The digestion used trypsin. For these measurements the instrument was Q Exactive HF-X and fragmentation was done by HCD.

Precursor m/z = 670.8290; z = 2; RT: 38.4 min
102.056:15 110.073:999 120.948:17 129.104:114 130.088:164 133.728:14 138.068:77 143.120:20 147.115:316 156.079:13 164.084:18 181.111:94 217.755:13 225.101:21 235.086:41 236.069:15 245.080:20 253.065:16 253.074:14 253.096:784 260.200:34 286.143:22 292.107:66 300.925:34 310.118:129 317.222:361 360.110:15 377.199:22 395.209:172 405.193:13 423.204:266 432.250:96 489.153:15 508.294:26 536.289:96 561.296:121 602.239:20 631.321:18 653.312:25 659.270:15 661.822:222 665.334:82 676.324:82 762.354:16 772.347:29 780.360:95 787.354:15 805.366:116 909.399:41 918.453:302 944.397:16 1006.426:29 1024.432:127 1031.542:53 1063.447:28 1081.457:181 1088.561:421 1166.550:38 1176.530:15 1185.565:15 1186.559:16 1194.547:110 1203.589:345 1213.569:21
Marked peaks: 147.115: y1 | 260.200: y2 | 317.222: y3 | 432.250: y4 | 561.296: y5 | 676.324: y6 | 805.366: y7 | 918.453: y8 | 1031.542: y9 | 1088.561: y10 | 1203.589: y11 | 253.096: b2 | 310.118: b3 | 423.204: b4 | 536.289: b5 | 665.334: b6 | 780.360: b7 | 909.399: b8 | 1024.432: b9 | 1081.457: b10 | 1194.547: b11 | 129.104: y1-H2O | 130.088: y1-NH3 | 787.354: y7-H2O | 1186.559: y11-NH3 | 235.086: b2-H2O | 292.107: b3-H2O | 405.193: b4-H2O | 762.354: b7-H2O | 1006.426: b9-H2O | 1063.447: b10-H2O | 1176.530: b11-H2O | 225.101: a2 | 395.209: a4 | 508.294: a5 | 1166.550: a11 | 661.822: parent-H2O++ | 245.080: int(ED) | 286.143: int(DGI) | 360.110: int(DED) | 489.153: int(EDED) | 102.056: imm E | 110.073: imm H
Likeliest peptide: HDGILEDEDGIK [secure, 99%]
Modifications: none
Share of listed intensity explained: 92%
Cleavages seen: 11 of 11
Source protein: Aldehyde-alcohol dehydrogenase (adhE, A0ABS7V234)
Residues: 588-599
Organism: Leuconostoc gelidum
Observed mass: 1339.643 Da